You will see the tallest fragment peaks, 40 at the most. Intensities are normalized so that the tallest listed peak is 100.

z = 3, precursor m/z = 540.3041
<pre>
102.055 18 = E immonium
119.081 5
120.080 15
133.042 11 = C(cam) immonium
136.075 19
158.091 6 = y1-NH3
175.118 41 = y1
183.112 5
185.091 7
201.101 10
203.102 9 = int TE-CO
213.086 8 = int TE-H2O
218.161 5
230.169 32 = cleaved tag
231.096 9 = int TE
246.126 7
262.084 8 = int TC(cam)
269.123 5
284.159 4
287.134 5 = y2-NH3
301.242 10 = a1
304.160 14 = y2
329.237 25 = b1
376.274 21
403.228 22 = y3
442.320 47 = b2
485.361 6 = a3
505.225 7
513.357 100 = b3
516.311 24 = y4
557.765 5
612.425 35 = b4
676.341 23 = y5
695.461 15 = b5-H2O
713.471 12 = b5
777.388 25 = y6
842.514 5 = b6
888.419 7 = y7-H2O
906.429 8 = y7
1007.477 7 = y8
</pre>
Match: (tmt)-VLAVTETC(cam)LVER - 99%
Theoretical neutral mass: 1617.8963 Da
Precursor mass error: -3.6 ppm
Intensity explained: 82%
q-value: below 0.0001
From protein: DnaJ heat shock protein family (Hsp40) member C13 (Dnajc13, D4AFX7)
Location: 254-265
Organism: Mus musculus
Measured neutral mass: 1617.890 Da

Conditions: The biological source of the sample is Mus musculus. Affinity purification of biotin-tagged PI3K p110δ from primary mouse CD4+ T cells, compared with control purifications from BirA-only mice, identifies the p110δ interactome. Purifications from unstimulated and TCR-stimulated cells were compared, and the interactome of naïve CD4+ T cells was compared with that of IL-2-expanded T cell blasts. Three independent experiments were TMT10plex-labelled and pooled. Sample details: material: CD4+ T cell blasts; extract: streptavidin affinity purification; mixed: p110δ-AviTag vs control pull-down, unstimulated vs TCR-stimulated. The digesting enzyme was trypsin. Instrument and fragmentation method: Q Exactive Plus, HCD.